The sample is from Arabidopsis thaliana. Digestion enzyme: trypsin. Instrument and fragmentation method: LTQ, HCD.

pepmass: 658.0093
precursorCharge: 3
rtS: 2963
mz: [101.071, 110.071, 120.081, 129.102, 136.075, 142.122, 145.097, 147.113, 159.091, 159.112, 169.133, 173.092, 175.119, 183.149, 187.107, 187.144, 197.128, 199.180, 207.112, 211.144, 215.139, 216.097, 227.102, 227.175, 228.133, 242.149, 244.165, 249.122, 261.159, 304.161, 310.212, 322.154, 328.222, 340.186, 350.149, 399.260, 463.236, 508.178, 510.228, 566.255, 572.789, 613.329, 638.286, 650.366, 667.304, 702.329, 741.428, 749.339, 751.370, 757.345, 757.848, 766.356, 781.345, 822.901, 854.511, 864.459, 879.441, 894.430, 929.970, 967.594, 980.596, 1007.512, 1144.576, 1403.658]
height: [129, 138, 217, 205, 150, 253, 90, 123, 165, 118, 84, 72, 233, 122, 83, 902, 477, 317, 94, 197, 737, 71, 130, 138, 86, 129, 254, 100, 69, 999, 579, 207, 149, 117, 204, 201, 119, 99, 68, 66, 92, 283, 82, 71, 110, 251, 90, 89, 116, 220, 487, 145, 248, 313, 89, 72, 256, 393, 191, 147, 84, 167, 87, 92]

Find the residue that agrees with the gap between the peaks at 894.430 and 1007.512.
The residue mass of leucine or isoleucine (L/I) is 113.084, which matches the gap of 113.082.

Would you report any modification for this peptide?
No reportable modification.

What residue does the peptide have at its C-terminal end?
R = arginine.

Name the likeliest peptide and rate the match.
ITLIQSGDHILNTFDER
Confidence: 99%

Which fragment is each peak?
101.071 → imm Q
110.071 → imm H
120.081 → imm F
175.119 → y1
187.144 → a2
197.128 → b2-H2O
199.180 → int. LI-CO
215.139 → b2
216.097 → int. QS
227.175 → int. LI
228.133 → int. LN
242.149 → int. IQ
249.122 → int. TF
304.161 → y2
310.212 → b3-H2O
328.222 → b3
566.255 → y4
572.789 → y9++
667.304 → y5
702.329 → y12++
757.848 → y13-NH3++
766.356 → y13++
781.345 → y6
822.901 → y14++
879.441 → y15++
894.430 → y7
929.970 → y16++
1007.512 → y8
1144.576 → y9
1403.658 → y12

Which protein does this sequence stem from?
External alternative NAD(P)H-ubiquinone oxidoreductase B1, mitochondrial (NDB1, Q1JPL4), residues 254 to 270 (other genes whose proteins hold it: 1).

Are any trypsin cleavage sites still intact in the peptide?
Count: 0.

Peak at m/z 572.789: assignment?
m/z 572.789 is y9++: the last 9 residues (HILNTFDER), charge 2+.

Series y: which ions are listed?
y1, y2, y4, y5, y6, y7, y8, y9, y12, y13, y14, y15 and y16.